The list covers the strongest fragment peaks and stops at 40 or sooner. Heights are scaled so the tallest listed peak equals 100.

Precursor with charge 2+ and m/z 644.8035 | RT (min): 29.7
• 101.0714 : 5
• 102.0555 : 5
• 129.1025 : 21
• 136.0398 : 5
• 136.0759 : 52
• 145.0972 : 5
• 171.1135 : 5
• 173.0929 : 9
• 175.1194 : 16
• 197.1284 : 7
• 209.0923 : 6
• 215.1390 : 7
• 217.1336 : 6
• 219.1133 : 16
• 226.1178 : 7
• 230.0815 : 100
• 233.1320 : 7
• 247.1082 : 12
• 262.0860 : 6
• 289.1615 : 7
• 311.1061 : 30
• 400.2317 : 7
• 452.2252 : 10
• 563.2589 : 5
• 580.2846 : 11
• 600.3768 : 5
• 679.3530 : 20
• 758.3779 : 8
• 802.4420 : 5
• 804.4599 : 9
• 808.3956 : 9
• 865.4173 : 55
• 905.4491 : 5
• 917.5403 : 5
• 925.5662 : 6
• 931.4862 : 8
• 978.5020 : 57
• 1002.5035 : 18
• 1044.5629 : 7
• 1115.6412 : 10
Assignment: YM[Oxidation]IGEVQYGGR
ID confidence: confident, 99%
Mods: oxidation on M2
Formula: C56H85N15O18S
Precursor error: +0.5 ppm
Share of listed intensity explained: 51%
Protein's organism: Homo sapiens
Measured neutral mass: 1287.592 Da
Residues the ladder does not order: Y1-M2
Assigned peaks: imm(Q) (101.0714), imm(E) (102.0555), imm(Y) (136.0759), internal-IG (171.1135), y1 (175.1194), b2-CH4SO (247.1082), y3 (289.1615), b2 (311.1061), y4 (452.2252), y5-NH3 (563.2589), y5 (580.2846), y6 (679.3530), y7 (808.3956), y8 (865.4173), y9 (978.5020)

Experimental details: The sample was taken from Homo sapiens. Conditions of this sample: material: ejaculated spermatozoa. Digestion: trypsin. Fragmentation was done with HCD.